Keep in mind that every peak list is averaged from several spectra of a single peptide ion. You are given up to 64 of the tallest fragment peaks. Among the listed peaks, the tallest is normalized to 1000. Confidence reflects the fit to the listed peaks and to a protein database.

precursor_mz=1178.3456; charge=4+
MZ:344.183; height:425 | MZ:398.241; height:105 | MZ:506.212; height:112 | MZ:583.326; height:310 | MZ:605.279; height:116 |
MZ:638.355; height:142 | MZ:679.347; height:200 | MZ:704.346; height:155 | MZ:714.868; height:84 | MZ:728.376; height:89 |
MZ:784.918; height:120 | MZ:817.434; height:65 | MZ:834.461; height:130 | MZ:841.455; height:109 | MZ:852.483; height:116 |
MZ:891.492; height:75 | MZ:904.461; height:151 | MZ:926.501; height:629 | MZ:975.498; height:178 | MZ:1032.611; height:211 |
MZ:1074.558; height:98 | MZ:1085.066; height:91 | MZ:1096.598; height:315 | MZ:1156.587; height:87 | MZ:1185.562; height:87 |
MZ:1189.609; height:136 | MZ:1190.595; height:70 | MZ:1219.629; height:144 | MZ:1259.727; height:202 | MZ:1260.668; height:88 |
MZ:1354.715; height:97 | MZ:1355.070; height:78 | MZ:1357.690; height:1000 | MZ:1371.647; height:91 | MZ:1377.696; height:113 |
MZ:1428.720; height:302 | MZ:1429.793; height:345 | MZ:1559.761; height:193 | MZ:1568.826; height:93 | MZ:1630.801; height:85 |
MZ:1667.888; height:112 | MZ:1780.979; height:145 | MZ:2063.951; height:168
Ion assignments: 344.18 -> internal TEL; 398.24 -> b4; 506.21 -> y4; 605.28 -> y5; 679.35 -> y13²⁺; 704.35 -> y6; 714.87 -> y14²⁺; 728.38 -> b14²⁺; 784.92 -> b15²⁺; 817.43 -> y7; 834.46 -> b16²⁺; 904.46 -> y8; 975.50 -> y9; 1074.56 -> y10; 1189.61 -> y11; 1190.60 -> y11+i; 1357.69 -> y13; 1377.70 -> b25²⁺; 1428.72 -> y14; 1559.76 -> y15; 1568.83 -> b15; 1630.80 -> y16; 1667.89 -> b16; 1780.98 -> b17
Putative peptide: VQAVSTELGGERIDIVLWDDNPAQFVINAMAPADVASIVVDEDK (90%)
Molecular formula: C207H329N53O70S
Theoretical neutral mass: 4709.3535 Da
Bonds covered: 18 of 43

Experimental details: The specimen is from Escherichia coli. Fragmentation was carried out by HCD.